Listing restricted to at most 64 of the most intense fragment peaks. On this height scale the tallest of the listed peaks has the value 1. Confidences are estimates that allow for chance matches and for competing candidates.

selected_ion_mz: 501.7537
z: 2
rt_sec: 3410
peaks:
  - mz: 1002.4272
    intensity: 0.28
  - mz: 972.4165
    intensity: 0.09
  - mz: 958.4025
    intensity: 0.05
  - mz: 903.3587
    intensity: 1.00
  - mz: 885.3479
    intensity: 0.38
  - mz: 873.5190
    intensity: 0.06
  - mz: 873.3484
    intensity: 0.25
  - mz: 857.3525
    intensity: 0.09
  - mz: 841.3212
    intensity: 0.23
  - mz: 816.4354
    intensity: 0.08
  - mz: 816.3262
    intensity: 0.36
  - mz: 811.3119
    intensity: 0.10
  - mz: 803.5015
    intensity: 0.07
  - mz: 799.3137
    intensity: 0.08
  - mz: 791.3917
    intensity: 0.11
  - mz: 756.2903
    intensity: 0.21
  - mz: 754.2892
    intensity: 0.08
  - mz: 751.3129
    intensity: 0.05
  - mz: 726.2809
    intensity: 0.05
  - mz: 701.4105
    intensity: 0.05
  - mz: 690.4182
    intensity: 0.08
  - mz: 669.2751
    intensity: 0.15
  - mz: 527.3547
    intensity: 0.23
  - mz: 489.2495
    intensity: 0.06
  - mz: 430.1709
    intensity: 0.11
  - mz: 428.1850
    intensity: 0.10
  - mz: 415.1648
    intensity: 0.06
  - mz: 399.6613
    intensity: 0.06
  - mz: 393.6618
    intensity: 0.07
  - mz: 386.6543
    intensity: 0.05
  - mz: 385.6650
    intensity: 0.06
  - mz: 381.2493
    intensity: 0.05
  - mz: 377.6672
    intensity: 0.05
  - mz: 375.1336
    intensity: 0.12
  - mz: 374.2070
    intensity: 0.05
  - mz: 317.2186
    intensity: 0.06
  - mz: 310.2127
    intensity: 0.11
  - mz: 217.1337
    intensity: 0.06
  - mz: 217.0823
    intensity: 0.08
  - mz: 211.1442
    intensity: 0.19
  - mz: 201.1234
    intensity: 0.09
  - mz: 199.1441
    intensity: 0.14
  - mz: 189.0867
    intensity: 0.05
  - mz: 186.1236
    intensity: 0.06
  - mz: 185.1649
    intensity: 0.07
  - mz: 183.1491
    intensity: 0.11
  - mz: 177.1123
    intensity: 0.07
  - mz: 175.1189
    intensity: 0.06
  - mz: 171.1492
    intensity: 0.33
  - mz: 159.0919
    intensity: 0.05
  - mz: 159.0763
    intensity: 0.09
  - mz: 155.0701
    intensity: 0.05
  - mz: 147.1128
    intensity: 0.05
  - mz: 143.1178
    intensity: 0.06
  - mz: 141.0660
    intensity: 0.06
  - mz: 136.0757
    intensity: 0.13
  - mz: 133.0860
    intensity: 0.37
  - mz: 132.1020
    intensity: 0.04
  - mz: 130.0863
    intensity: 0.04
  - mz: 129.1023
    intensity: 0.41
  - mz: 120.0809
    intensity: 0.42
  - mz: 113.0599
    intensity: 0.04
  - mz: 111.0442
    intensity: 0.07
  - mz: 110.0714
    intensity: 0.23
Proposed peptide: GEDGAVRLW
Chance of being right: 90%
Not ruled out: none in contention
Theoretical neutral mass: 1001.4930 Da | Precursor error: -0.2 ppm | Backbone bonds with an ion: 2 of 8 | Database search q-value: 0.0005 | Source protein: THO complex subunit 6 (THOC6, Q86W42) | Measured neutral mass: 1001.493 Da
Assigned peaks:
159.0763,a2
816.4354,y7
701.4105,y6
159.0919,immonium W
Apparently also in the isolation window: VVLYPLVAK [z=2] - y1 147.1128, b2 199.1441, y3 317.2186, y5 527.3547, y6 690.4182, y7 803.5015

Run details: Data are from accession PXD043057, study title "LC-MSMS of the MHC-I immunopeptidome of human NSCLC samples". The biological source of the sample is Homo sapiens. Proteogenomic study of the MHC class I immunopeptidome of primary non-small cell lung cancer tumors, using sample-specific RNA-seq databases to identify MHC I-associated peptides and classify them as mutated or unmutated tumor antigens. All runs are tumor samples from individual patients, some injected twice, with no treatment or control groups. Recorded for this sample: material: lung tumor tissue; clinical group: non-small cell lung carcinoma; extract: MHC class I immunoprecipitation (W6/32), eluted peptides. Which protease was used? None; the peptides were measured undigested. Data acquired on orbitrap.